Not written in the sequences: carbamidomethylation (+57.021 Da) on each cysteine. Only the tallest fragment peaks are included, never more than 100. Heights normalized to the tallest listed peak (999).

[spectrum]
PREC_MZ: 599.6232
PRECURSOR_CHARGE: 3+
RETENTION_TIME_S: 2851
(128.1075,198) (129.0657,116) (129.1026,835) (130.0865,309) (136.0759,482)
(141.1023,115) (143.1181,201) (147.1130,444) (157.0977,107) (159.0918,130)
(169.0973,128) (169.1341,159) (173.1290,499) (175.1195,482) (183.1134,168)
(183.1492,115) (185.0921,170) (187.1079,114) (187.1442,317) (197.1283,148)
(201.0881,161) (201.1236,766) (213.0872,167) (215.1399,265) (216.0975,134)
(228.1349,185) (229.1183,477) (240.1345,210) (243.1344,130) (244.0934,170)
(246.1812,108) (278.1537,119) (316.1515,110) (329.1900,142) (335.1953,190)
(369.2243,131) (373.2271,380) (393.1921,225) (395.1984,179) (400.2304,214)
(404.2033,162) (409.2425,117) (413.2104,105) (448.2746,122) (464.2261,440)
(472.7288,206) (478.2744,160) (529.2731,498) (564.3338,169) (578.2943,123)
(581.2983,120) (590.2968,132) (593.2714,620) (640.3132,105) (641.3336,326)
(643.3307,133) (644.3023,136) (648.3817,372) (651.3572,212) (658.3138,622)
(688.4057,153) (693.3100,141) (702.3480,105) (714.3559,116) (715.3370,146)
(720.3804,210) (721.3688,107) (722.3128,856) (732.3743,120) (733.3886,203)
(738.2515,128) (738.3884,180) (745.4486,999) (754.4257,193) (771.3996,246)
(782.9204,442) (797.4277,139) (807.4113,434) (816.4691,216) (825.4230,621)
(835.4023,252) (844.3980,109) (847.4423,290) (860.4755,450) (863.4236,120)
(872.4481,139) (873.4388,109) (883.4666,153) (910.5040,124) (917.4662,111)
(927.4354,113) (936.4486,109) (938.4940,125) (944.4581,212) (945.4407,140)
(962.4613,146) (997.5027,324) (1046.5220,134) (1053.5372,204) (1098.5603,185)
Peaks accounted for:
175.1195,y1 +R
393.1921,y3 +AM(+15.99)
464.2261,y4 +A
593.2714,y5 +E
722.3128,y6 +E
835.4023,y7 +L
936.4486,y8 +T
590.2968,b5
732.3743,b7 +AA
962.4613,b9 +ET
400.2304,y4-CH4SO
771.3996,y7-CH4SO
872.4481,y8-CH4SO
643.3307,b6-H2O
644.3023,b6-NH3
714.3559,b7-H2O
715.3370,b7-NH3
844.3980,b8-NH3
944.4581,b9-H2O
945.4407,b9-NH3
472.7288,b9-H2O^2
529.2731,b10-H2O^2
658.3138,b12-H2O^2
578.2943,parent-CH4SO^3
Leading candidate: QGKFEAAETLEEAAM(+15.99)R, probability 0.99
Precursor mass error: +3.7 ppm
Intensity explained: 27%
Residues whose order the peaks leave open: Q1-E5, A14-M15
Looks chimeric with: GGPRPVSSSIDPSLLSTK, charge 3, m/z 600.00; its peaks: y1 147.1130, y3 335.1953, y4 448.2746, b7 651.3572, b8 738.3884, y7 745.4486, b9 825.4230, y8 860.4755, b11 1053.5372

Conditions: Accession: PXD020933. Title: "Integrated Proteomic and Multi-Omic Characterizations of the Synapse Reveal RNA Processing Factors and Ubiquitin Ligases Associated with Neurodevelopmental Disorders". The study's record names Homo sapiens and Mus musculus. The study maps the composition of the excitatory synapse by proteomics of postsynaptic density (PSD) preparations from human iPSC-derived induced neurons and third-trimester fetal human cortex. It also maps the interactors of the neurodevelopmental disorder proteins CUL3 and DDX3X by immunoprecipitation from adult mouse cortex, with IgG as control. Sample conditions: strain: hiPSC-derived induced neurons; material: induced neurons; time: 3 weeks; extract: postsynaptic density fraction. Protease for the digest: trypsin. The measurements used Q Exactive as the mass spectrometer and HCD for fragmentation.